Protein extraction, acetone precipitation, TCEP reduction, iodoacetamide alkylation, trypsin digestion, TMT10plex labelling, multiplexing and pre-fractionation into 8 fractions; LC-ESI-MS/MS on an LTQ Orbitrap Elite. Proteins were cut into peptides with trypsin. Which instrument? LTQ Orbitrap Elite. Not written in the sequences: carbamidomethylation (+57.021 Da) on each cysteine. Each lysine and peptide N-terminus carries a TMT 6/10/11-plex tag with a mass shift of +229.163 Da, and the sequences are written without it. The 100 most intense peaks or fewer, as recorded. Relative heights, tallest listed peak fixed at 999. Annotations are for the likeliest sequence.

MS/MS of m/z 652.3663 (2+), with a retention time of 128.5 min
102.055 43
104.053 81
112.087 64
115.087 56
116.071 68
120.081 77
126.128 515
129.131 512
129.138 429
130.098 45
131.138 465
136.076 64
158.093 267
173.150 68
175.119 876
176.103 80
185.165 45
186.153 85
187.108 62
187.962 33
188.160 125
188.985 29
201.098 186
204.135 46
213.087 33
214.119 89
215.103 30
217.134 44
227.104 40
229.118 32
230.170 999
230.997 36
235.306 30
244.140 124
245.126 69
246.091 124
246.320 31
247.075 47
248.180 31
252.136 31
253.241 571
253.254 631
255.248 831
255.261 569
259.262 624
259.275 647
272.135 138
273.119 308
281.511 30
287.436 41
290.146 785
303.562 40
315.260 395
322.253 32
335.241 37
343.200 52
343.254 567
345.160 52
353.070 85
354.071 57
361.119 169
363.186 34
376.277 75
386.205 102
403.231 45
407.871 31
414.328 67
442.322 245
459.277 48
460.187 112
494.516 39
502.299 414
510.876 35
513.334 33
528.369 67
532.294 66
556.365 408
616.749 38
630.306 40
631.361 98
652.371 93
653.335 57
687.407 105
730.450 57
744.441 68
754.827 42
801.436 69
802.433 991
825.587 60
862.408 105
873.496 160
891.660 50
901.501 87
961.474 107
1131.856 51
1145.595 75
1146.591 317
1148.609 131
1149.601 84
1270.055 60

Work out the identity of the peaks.
175.119 (y1 +R) | 290.146 (y2 +N[Deamidated]) | 403.231 (y3 +L) | 502.299 (y4 +V) | 862.408 (y7 +NMD) | 961.474 (y8 +V) | 343.254 (b1 +L) | 442.322 (b2 +V) | 556.365 (b3 +N) | 687.407 (b4 +M) | 802.433 (b5 +D) | 901.501 (b6 +V) | 158.093 (y1-NH3) | 272.135 (y2-H2O) | 273.119 (y2-NH3) | 386.205 (y3-NH3) | 315.260 (a1) | 414.328 (a2) | 528.369 (a3) | 345.160 (int. VNM) | 361.119 (int. NMD) | 460.187 (int. VNMD) | 104.053 (imm. M) | 112.087 (imm. R-NH3) | 230.170 (whole tag) | 126.128 (tag reporter) | 129.131 (tag reporter) | 129.138 (tag reporter) | 131.138 (tag reporter)

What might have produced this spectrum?
LVNMDVLN[Deamidated]R (confident, 99%)

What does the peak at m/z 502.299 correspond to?
The peak at m/z 502.299 comes from y4, that is, the last 4 residues (VLNR), charge 1+.

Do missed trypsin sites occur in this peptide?
Count: 0.

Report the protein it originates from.
Vitellogenin (MGAL_10B083961, A0A8B6F3S5), residues 1737 to 1745.

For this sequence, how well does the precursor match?
Since the calculated m/z is 652.3657, the error works out to +0.9 ppm.